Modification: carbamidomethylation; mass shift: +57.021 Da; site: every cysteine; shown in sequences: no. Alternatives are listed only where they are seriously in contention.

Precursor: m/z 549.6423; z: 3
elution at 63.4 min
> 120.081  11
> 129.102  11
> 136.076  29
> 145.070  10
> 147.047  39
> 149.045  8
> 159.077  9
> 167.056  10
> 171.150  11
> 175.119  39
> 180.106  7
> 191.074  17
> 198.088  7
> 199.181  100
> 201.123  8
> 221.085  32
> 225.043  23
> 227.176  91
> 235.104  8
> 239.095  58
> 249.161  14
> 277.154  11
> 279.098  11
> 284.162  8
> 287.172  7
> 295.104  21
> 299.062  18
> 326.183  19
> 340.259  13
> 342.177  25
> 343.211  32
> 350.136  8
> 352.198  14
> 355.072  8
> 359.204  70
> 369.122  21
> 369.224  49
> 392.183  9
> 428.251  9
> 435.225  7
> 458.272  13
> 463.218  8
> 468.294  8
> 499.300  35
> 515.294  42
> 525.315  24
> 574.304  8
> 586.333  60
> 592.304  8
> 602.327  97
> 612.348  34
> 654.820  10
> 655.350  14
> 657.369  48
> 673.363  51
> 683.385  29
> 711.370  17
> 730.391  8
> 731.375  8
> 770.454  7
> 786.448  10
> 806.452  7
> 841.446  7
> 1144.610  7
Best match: no reliable match
Neutral mass: 1645.905 Da

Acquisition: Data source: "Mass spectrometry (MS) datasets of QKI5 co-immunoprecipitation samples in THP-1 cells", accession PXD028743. Sample origin: Homo sapiens. Co-immunoprecipitation of the RNA-binding protein QKI5 from nuclear lysates of THP-1 monocytic leukemia cells, followed by LC-MS/MS, to identify QKI5-interacting proteins. QKI5 pull-downs are compared with an IgG control pull-down. Sample conditions: strain: THP-1; material: nuclear lysate; treatment: anti-QKI5 immunoprecipitation. Cleavage enzyme: trypsin. The peptide ions were fragmented by HCD; the mass spectrometer was Q Exactive.